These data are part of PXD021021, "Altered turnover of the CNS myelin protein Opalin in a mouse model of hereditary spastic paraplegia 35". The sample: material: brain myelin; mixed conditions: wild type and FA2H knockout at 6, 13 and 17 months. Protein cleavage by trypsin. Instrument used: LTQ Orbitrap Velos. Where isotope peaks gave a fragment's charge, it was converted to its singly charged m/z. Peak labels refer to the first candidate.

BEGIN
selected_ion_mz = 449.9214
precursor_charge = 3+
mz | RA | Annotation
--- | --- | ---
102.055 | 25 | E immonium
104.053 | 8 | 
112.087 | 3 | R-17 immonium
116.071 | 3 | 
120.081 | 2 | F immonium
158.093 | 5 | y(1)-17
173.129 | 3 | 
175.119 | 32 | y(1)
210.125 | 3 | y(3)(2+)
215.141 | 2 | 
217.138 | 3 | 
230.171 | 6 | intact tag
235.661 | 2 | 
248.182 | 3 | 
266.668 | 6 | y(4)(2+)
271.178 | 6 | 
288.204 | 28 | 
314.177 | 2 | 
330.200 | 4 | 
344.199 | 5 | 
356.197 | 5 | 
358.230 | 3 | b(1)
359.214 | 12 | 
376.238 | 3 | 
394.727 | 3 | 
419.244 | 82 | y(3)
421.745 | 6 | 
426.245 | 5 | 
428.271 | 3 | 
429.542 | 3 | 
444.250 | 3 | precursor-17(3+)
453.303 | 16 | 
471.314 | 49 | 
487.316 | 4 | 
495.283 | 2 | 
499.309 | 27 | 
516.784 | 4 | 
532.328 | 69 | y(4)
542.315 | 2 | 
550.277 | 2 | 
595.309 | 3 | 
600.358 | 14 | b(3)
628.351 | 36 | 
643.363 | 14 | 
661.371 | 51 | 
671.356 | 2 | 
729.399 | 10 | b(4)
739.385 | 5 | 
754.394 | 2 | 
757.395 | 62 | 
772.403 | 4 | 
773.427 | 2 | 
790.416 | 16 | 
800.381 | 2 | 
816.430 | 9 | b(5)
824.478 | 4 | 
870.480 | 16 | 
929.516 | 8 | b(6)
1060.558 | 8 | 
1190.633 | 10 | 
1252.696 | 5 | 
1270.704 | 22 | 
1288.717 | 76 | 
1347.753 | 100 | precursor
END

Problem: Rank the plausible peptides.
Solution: (+229.16)-QELESLFPR [good]; (+229.16)-QLEESLFPR [speculative]
The order of two neighbouring residues is in doubt.